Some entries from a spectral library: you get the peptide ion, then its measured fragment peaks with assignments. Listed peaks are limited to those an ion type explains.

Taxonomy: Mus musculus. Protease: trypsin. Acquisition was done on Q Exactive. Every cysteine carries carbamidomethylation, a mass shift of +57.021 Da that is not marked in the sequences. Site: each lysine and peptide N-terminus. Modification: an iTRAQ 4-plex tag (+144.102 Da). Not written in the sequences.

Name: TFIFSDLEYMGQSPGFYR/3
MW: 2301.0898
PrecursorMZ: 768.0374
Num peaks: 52
102.055 7 imm E
104.053 9 imm M
120.081 10 imm F
136.076 87 imm Y
155.081 7 internal PG
158.092 4 y1-17
175.119 17 y1
186.087 5 internal GQ
218.161 4 a1
242.114 3 internal SPG
243.134 5 internal LE
246.157 10 b1
267.116 10 internal YM-28
273.119 3 internal GQS
295.111 4 internal YM
302.150 10 internal PGF
320.166 7 y5^2
321.155 7 y2-17
332.124 3 internal FSD-18
338.182 9 y2
350.134 3 internal FSD
393.225 36 b2
465.212 4 internal PGFY
468.223 3 y3-17
478.315 19 a3
485.250 4 y3
506.309 66 b3
542.272 10 y4
622.298 15 y5-17
625.383 7 a4
639.325 51 y5
653.378 26 b4
708.345 4 y6-18
709.333 5 y6-17
722.400 8 b5-18
726.357 34 y6
740.411 9 b5
836.407 3 y7-18
837.428 10 b6-18
854.419 14 y7
855.437 100 b6
893.427 5 y8-18
894.413 10 y8-17
911.437 76 y8
940.526 4 a7
968.521 24 b7
1025.456 3 y9-17
1042.477 28 y9
1069.570 3 a8
1097.564 37 b8
1205.540 13 y10
1334.583 3 y11
ID confidence: very high

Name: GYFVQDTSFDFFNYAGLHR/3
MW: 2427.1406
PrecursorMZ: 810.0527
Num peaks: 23
110.071 47 imm H
120.081 100 imm F
136.076 26 imm Y
145.108 23 whole tag
175.119 58 y1
202.130 10 b1
217.097 10 internal SF-18
235.108 10 internal SF
337.199 10 a2
365.193 27 b2
482.281 11 y4
484.266 19 a3
512.263 39 b3
553.321 18 y5
583.339 10 a4
611.330 32 b4
716.382 17 y6
739.388 9 b5
830.428 19 y7
854.419 20 b6
977.496 18 y8
1124.567 12 y9
1239.594 9 y10
ID confidence: very high